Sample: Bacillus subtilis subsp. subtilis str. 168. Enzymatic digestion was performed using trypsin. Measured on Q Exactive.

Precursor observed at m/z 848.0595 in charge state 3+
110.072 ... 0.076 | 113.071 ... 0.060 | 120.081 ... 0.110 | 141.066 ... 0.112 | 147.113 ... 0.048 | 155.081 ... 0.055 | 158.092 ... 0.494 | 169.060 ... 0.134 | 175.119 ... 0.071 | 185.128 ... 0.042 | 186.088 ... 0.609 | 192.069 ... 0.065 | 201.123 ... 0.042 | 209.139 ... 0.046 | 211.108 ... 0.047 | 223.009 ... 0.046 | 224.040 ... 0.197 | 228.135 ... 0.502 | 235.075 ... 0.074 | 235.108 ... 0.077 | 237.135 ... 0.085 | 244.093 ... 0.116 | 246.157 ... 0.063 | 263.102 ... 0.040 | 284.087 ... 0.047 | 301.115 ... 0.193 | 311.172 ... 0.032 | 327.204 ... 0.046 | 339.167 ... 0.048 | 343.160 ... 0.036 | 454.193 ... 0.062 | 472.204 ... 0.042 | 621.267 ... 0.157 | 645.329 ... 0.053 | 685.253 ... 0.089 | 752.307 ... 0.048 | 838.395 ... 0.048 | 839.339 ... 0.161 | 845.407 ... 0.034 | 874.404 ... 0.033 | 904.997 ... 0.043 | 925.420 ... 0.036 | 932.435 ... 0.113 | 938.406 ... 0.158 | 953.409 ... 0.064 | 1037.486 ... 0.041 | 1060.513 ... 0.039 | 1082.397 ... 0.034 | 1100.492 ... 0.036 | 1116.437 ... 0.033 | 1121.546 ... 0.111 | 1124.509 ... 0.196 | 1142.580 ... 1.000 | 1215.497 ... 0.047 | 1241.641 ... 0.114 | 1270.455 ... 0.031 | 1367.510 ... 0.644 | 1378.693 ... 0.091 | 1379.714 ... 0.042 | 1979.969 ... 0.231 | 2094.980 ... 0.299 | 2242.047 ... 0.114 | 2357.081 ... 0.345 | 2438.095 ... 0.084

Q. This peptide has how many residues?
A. Number of residues: 24.

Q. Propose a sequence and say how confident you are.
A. NADFDGDQMAVHVPLSAEAQAEAR (prob. 99%)

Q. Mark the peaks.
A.
  1142.580 y(11)
  186.088 b(2)
  158.092 a(2)
  2357.081 y(22)
  2094.980 y(20)
  1979.969 y(19)
  301.115 b(3)
  169.060 b(2)-NH3
  244.093 DQ internal
  2242.047 y(21)
  1241.641 y(12)
  932.435 y(9)
  1121.546 y(21)²⁺
  120.081 immonium F
  1378.693 y(13)
  237.135 VH internal
  235.108 DF-CO internal
  110.072 immonium H
  175.119 y(1)
  246.157 y(2)
  645.329 y(6)
  284.087 b(3)-NH3
  209.139 VH-CO internal
  201.123 LS internal
  263.102 DF internal
  845.407 y(8)

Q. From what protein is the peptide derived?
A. DNA-directed RNA polymerase subunit beta' (rpoC, P37871), residues 447 to 470.

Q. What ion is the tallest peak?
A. Peak at m/z 1142.580, assigned y(11): the last 11 residues (PLSAEAQAEAR), charge 1+.

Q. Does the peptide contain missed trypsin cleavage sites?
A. There are none.

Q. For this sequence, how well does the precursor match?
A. Calculated m/z: 848.0591; error: +0.5 ppm.